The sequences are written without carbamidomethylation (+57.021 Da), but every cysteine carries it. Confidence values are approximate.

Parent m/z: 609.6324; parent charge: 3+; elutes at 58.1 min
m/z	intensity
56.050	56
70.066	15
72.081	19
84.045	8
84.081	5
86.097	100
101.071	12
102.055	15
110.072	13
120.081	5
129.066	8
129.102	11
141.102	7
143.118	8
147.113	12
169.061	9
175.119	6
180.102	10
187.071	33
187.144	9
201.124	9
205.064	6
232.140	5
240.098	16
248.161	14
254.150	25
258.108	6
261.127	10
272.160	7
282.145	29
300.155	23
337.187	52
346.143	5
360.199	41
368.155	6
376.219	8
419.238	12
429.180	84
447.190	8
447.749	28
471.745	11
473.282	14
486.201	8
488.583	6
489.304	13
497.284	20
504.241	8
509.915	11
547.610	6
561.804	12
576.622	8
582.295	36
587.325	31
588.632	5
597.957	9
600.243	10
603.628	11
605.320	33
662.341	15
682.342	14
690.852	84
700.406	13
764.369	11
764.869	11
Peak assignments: 175.119 (y1) | 232.140 (y2) | 360.199 (y4) | 473.282 (y5) | 587.325 (y6) | 700.406 (y7) | 419.238 (y8++) | 447.749 (y9++) | 497.284 (y10++) | 561.804 (y11++) | 605.320 (y12++) | 662.341 (y13++) | 690.852 (y14++) | 764.369 (y15++) | 509.915 (y15+++) | 547.610 (y16+++) | 187.071 (b2) | 300.155 (b3) | 447.190 (b4) | 682.342 (y14-NH3++) | 169.061 (b2-H2O) | 282.145 (b3-H2O) | 429.180 (b4-H2O) | 486.201 (b5-H2O) | 600.243 (b6-H2O) | 102.055 (a1) | 272.160 (a3) | 603.628 (parent-H2O+++) | 101.071 (int GA-CO) | 129.066 (int GA) | 205.064 (int M[+15.9949]G) | 261.127 (int LM[+15.9949]) | 72.081 (Imm-V) | 84.045 (Imm-E-H2O) | 86.097 (Imm-L/I) | 110.072 (Imm-H) | 764.869 (y15++ isotope)
Matches:
#1 EGLM[+15.9949]GNSEVGHLNIGAGR: confident, 99%
Modifications: oxidation on M4
Chemical formula: C74H123N25O27S
Calculated mass: 1825.8741 Da
Precursor error: +0.7 ppm
Matched intensity: 67%
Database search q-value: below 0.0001
Protein match: 2,3-bisphosphoglycerate-independent phosphoglycerate mutase (CNAG_06900, J9VL33)
Residues: 77-94
Stretches of unproven order: E1-G2, G15-A16

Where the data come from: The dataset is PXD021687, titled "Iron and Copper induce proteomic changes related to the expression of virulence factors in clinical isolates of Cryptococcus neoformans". Sample from Cryptococcus neoformans VNI. Conditions of this sample: strain: clinical isolate 2807 (VNI); material: cytoplasmic protein extract of yeast cells; medium: minimal medium. Proteolysis: trypsin. The peptides were measured on Q Exactive HF.